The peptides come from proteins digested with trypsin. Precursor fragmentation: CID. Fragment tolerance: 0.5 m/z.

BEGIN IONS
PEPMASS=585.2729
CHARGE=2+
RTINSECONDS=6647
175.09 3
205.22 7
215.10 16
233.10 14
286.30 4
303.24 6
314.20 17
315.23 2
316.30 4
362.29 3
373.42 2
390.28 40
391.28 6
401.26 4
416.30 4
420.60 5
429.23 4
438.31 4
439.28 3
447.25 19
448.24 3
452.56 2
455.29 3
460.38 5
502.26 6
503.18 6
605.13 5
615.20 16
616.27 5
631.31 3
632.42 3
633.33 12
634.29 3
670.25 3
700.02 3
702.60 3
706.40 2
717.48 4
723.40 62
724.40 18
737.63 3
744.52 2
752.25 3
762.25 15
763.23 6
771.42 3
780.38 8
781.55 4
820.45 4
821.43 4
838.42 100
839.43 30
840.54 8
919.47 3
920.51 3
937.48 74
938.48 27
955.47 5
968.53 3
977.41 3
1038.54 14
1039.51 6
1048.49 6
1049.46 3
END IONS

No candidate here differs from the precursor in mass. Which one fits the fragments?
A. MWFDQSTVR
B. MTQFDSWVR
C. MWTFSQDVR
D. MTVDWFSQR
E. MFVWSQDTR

Option D.

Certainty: 0.99
Assigned peaks:
  175.09 y1
  205.22 a2
  215.10 b2-H2O
  233.10 b2
  303.24 y2
  314.20 b3-H2O
  390.28 y3
  391.28 y3 isotope
  429.23 b4-H2O
  447.25 b4
  448.24 b4 isotope
  615.20 b5-H2O
  616.27 b5-H2O isotope
  633.33 b5
  634.29 b5 isotope
  706.40 y5-NH3
  723.40 y5
  724.40 y5 isotope
  762.25 b6-H2O
  763.23 b6-H2O isotope
  780.38 b6
  781.55 b6 isotope
  820.45 y6-H2O
  821.43 y6-NH3
  838.42 y6
  839.43 y6 isotope
  919.47 y7-H2O
  937.48 y7
  938.48 y7 isotope
  977.41 b8-H2O
  1038.54 y8
  1039.51 y8 isotope